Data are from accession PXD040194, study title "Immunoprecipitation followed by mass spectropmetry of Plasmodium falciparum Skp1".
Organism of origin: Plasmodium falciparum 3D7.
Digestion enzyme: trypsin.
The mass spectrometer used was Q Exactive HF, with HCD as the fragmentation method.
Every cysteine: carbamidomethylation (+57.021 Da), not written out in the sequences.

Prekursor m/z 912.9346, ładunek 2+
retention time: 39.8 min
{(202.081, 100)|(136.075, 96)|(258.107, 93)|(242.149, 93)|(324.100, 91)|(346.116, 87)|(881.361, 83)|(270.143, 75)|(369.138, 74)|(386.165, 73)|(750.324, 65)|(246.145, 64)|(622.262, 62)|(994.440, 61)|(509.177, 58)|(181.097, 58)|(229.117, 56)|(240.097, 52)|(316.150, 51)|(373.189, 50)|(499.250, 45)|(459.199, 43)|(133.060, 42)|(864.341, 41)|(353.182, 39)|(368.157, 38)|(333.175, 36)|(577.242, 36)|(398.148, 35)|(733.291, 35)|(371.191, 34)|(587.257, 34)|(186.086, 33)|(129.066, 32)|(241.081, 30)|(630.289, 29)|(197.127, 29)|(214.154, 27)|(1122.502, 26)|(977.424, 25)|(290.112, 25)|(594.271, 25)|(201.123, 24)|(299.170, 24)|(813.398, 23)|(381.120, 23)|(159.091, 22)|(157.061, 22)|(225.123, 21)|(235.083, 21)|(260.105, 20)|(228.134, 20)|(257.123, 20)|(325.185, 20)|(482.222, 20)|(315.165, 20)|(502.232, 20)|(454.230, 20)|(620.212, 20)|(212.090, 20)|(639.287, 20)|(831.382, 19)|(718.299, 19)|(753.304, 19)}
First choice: YCGQLQMIQEQISNL
Chance of being right: 99%
PTMs: only the fixed ones | Monoisotopic mass: 1823.8546 Da | Precursor error: +0.0 ppm | Matched intensity: 54% | Cleavages seen: 10 of 14 | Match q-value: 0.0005 | Protein match: Keratin, type I cytoskeletal 9 (KRT9, P35527) | Stretches of unproven order: Y1-C2, E10-I12, N14-L15
What each peak is:
- 136.075: immonium Y
- 228.134: y2-18
- 229.117: y2-17
- 246.145: y2
- 299.170: GQL internal
- 315.165: y3-18
- 316.150: y3-17
- 324.100: b2
- 333.175: y3
- 346.116: CGQ internal
- 353.182: IQE-18 internal
- 368.157: QEQ-18 internal
- 371.191: IQE internal
- 373.189: LQM internal
- 381.120: b3
- 386.165: QEQ internal
- 459.199: CGQL internal
- 499.250: IQEQ internal
- 502.232: MIQE internal
- 509.177: b4
- 594.271: a5
- 622.262: b5
- 733.291: b6-17
- 750.324: b6
- 813.398: y7-18
- 864.341: b7-17
- 881.361: b7
- 977.424: b8-17
- 994.440: b8
- 1122.502: b9